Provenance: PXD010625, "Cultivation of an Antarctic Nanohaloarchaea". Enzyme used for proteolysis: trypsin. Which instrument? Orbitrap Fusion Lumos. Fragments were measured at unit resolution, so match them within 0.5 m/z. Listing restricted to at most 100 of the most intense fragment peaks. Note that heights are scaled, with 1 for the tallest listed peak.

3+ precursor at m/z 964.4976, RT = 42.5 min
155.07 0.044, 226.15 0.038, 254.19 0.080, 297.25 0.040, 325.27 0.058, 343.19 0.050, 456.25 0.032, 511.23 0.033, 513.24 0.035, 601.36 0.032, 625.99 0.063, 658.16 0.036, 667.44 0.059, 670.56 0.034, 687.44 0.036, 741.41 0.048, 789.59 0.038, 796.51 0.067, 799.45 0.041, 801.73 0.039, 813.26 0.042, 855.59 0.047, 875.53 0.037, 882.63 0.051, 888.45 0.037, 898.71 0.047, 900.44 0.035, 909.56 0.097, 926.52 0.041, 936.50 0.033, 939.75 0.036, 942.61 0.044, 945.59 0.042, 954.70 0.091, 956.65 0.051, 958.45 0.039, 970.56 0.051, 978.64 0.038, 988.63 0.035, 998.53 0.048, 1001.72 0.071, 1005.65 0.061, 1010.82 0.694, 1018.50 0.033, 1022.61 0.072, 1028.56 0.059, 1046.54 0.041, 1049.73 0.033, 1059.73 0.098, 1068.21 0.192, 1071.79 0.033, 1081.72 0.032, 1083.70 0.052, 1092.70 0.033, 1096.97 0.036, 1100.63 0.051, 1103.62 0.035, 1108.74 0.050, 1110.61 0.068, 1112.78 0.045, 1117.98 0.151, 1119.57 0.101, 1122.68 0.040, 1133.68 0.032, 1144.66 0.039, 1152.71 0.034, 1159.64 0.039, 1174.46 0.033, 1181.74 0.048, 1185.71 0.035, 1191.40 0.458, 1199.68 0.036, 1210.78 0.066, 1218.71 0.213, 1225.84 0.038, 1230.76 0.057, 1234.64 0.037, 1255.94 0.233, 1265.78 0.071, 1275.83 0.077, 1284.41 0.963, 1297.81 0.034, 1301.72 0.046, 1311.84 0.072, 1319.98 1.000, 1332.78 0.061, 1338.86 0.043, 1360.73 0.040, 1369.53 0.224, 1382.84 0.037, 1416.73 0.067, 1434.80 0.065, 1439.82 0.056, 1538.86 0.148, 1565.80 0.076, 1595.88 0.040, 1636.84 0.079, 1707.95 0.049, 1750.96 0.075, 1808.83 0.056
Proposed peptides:
- GPVAGEFVDIRPDVGATSTLIEEYLSR | 99%
Mods: none; Molecular formula: C128H203N33O43; Share of listed intensity explained: 57%; Bonds covered: 17 of 26; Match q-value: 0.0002; Precursor neutral mass: 2890.471 Da
Fragment annotation: 155.07 (b2), 226.15 (a3), 254.19 (b3), 325.27 (b4), 511.23 (b6), 667.44 (y5), 796.51 (y6), 909.56 (y7), 1010.82 (y18^2+), 1022.61 (y8), 1068.21 (y19^2+), 1117.98 (y20^2+), 1191.40 (y21^2+), 1210.78 (y10), 1255.94 (y22^2+), 1284.41 (y23^2+), 1311.84 (y11), 1319.98 (y24^2+), 1369.53 (y25^2+), 1382.84 (y12), 1434.80 (b14-H2O), 1439.82 (y13), 1538.86 (y14), 1636.84 (y15-NH3)